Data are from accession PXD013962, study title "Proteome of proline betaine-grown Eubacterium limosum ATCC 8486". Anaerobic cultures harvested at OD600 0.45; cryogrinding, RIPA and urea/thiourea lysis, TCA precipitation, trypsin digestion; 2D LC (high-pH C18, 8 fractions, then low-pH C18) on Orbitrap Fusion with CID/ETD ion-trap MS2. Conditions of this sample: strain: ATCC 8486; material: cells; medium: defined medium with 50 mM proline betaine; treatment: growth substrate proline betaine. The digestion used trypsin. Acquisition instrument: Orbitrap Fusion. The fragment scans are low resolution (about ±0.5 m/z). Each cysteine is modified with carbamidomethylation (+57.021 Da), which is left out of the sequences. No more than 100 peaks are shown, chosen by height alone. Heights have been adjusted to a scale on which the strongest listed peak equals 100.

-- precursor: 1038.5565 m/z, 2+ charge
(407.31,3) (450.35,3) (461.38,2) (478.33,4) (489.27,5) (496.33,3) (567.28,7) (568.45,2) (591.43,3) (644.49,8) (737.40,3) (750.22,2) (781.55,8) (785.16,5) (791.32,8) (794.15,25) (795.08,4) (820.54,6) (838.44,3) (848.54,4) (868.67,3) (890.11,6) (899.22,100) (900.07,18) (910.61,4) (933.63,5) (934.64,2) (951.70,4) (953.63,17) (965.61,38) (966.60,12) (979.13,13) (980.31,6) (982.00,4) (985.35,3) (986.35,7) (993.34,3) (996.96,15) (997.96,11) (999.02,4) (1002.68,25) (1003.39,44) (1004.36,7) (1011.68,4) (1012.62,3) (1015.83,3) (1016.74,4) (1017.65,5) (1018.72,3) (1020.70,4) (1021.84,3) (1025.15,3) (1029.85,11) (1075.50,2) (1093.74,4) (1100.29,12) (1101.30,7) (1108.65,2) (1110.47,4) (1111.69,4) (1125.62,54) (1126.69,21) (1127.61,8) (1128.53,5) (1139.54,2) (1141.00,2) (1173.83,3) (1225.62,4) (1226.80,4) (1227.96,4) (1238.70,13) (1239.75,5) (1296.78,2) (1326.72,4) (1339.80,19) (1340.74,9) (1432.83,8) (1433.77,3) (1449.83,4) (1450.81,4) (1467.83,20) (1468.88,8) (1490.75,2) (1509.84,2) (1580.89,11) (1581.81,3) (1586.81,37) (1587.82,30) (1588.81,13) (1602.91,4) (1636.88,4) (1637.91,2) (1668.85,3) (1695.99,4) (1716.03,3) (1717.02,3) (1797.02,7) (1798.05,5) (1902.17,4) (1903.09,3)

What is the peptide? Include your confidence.
LGPLDIQTICPSHGLIWR (99%)

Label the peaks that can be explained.
y9 = 1125.62; y8 = 965.61; y9+i = 1126.69; y12 = 1467.83; y11 = 1339.80; y16²⁺ = 953.63; y10 = 1238.70; y8+i = 966.60; y13 = 1580.89; precursor-H2O²⁺ = 1029.85; y11+i = 1340.74; y13²⁺ = 791.32; y12+i = 1468.88; y6 = 781.55; b13 = 1432.83; y5 = 644.49; b8-H2O = 820.54; y10+i = 1239.75; b9-H2O = 933.63; b5-H2O = 478.33; b9 = 951.70; b10 = 1111.69; y14²⁺ = 848.54; b17 = 1902.17; y12-H2O = 1449.83; b15 = 1602.91; y14 = 1695.99; b5 = 496.33; b7 = 737.40; b13+i = 1433.77; y13+i = 1581.81; b16 = 1716.03; y7 = 868.67; b8 = 838.44; b6-H2O = 591.43; b17+i = 1903.09; b16+i = 1717.02; y9-NH3 = 1108.65

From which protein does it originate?
FprA family A-type flavoprotein (B2M23_13885, A0AAC9QVL5), residues 213 to 230 (other genes whose proteins hold it: 2).

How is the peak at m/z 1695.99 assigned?
The ion observed at m/z 1695.99 is y14. It represents the last 14 residues (DIQTICPSHGLIWR), charge 1+.